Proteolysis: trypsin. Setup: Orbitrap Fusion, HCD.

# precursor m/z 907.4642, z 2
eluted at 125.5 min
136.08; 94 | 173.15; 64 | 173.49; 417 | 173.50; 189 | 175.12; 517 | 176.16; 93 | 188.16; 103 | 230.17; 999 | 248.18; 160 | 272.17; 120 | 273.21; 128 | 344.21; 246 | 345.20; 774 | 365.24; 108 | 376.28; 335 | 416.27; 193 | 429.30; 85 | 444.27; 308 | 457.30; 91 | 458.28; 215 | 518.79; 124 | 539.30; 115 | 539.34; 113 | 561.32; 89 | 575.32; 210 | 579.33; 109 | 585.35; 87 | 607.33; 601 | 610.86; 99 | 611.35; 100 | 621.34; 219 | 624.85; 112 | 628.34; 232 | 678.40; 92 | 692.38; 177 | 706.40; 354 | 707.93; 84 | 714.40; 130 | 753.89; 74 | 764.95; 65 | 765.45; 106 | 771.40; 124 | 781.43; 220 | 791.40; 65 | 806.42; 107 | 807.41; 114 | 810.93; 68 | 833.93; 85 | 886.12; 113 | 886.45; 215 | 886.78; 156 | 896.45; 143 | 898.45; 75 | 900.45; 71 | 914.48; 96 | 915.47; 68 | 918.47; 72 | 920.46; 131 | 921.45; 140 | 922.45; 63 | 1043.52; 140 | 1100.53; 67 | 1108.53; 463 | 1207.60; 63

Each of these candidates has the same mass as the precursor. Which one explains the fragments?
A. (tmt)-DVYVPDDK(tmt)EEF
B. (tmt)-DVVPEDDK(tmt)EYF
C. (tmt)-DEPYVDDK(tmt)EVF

A, peptide (tmt)-DVYVPDDK(tmt)EEF.

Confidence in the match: near certain, 99%
Marked peaks: 781.43: y4; 896.45: y5; 1108.53: y7; 1207.60: y8; 345.20: b1; 444.27: b2; 607.33: b3; 706.40: b4; 918.47: b6; 416.27: a2; 579.33: a3; 678.40: a4; 898.45: p-H2O^2+; 136.08: immonium Y; 230.17: tag ion